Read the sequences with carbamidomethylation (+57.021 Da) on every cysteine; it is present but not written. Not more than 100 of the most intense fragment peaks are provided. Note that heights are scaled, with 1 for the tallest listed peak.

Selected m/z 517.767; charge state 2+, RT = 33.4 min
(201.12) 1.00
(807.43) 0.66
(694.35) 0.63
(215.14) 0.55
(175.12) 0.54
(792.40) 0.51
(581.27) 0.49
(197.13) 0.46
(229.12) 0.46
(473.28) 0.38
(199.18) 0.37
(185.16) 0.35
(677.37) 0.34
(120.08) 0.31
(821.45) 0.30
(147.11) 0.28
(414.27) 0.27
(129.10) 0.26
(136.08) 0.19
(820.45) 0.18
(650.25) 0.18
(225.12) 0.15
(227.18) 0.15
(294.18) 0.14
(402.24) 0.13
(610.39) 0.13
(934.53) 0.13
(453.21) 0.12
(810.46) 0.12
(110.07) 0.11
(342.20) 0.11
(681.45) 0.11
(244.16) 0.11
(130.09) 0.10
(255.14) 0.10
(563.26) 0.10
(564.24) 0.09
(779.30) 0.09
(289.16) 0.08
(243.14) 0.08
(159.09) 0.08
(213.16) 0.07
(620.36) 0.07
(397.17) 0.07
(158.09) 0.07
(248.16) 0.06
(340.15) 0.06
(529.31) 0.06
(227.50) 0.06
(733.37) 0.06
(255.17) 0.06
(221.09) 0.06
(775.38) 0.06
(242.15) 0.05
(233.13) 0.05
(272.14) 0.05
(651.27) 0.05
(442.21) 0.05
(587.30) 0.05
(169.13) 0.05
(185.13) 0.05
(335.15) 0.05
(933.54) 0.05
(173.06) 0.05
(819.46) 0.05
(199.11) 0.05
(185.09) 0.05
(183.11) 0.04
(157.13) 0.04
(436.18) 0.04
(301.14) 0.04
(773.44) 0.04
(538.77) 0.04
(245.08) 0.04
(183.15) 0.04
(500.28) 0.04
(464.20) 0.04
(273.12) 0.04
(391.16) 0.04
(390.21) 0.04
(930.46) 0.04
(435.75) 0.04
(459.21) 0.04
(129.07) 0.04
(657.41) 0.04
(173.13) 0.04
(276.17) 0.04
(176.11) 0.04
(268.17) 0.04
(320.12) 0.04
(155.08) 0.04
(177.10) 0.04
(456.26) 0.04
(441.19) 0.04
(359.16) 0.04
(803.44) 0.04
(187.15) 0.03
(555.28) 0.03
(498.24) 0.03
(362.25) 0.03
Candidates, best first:
* EIDGFALNR - firm, 99%
PTMs: none; Formula: C45H71N13O15; Calculated monoisotopic mass: 1033.5193 Da; Cleavages seen: 7 of 8; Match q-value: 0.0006; Taxon: Bos taurus; Observed mass: 1033.519 Da; Residues the ladder does not order: E1-I2
Annotation: y1 at 175.12, y2 at 289.16, y3 at 402.24, y4 at 473.28, y5 at 620.36, y6 at 677.37, y7 at 792.40, b2 at 243.14, y1-NH3 at 158.09, y2-NH3 at 272.14, y4-NH3 at 456.26, b2-H2O at 225.12, b3-H2O at 340.15, b4-H2O at 397.17, a2 at 215.14, DGF internal at 320.12, DGFA internal at 391.16, immonium F at 120.08

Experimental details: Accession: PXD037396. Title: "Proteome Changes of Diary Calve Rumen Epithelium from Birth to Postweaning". Sampled organism(s): Bos taurus. Sample details: strain: Holstein; material: rumen epithelium. The sample was digested using trypsin. Spectra were recorded on Q Exactive HF using HCD fragmentation.